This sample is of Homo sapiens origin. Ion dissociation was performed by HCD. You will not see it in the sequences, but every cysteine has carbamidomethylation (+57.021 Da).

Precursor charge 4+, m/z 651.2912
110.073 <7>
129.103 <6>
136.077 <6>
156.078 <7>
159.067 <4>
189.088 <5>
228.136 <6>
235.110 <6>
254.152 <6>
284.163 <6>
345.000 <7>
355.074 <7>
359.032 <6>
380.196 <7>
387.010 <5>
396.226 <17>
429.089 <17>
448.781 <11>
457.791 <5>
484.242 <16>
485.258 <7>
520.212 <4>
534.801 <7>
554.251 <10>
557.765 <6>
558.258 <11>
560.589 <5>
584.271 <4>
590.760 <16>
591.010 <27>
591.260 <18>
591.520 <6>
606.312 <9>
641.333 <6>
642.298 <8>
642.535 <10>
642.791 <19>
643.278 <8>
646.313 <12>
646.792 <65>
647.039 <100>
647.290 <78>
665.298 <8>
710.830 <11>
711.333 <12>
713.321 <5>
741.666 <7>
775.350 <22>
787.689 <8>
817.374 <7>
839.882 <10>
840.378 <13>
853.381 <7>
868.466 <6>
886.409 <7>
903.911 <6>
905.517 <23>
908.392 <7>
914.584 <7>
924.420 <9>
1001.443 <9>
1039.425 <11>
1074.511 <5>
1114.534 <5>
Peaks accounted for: {"parent-17^4": 647.039, "parent-17^4 iso1": 647.290, "parent-18^4": 646.792, "y21^4 iso1": 591.010, "y13^2": 775.350, "y21^4 iso2": 591.260, "y21^4": 590.760, "b15-18^2": 840.378, "y11^2": 646.313, "y12^2 iso1": 711.333, "y12^2": 710.830, "y14^2": 839.882, "b9": 924.420, "y20^3": 741.666, "immonium H": 110.073, "b3": 380.196, "b8": 853.381, "y16^2": 903.911}
Peptide call: ELHSAEEGAEEEEEKMQNGKDRG
Confidence: 0.90
Molecular formula: C103H164N32O45S; Theoretical neutral mass: 2601.1249 Da; Explained intensity: 54%; Bond coverage: 8 of 22; Taxon: Homo sapiens; Neutral mass: 2601.136 Da; Order not shown by the fragments: E1-L2, S4-E7, E13-G23